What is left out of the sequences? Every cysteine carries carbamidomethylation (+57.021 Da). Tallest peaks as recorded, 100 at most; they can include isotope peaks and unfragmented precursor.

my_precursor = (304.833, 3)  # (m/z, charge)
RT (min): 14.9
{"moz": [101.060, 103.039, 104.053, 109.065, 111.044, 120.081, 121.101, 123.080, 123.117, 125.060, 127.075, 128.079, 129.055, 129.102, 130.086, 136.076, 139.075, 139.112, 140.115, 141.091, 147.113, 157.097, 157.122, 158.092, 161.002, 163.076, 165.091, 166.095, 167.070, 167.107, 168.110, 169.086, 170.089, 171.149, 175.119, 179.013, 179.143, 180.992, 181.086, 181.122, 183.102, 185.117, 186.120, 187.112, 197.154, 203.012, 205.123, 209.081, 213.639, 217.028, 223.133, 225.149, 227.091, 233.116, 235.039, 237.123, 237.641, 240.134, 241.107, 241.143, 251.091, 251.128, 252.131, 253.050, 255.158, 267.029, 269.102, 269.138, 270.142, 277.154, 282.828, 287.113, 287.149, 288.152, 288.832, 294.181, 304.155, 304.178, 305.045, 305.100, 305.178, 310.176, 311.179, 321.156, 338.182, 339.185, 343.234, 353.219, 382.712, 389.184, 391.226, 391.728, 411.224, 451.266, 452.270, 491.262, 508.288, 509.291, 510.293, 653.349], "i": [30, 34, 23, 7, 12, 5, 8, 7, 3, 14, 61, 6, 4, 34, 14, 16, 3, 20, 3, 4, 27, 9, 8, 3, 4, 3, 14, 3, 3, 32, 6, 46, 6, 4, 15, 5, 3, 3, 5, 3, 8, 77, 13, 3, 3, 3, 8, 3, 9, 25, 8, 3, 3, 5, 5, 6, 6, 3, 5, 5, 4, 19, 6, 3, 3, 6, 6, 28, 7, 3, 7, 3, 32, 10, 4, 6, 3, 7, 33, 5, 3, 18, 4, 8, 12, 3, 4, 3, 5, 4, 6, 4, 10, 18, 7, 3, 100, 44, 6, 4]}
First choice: MKELTYK 0.90
Mods: none; Chemical formula: C41H69N9O12S; Share of listed intensity explained: 15%; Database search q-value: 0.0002; Residues the ladder does not order: none
Fragment assignments:
ion	m/z
imm. M	104.053
y1-H2O	129.102
y1-NH3	130.086
imm. Y	136.076
y1	147.113
y2	310.176
y2 M+1	311.179
y6-NH3++	382.712
b3	389.184
y6++	391.226
y6++ M+1	391.728
y3	411.224
y5	653.349

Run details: Digest: trypsin. For these measurements the instrument was Orbitrap Exploris 480 and fragmentation was done by HCD.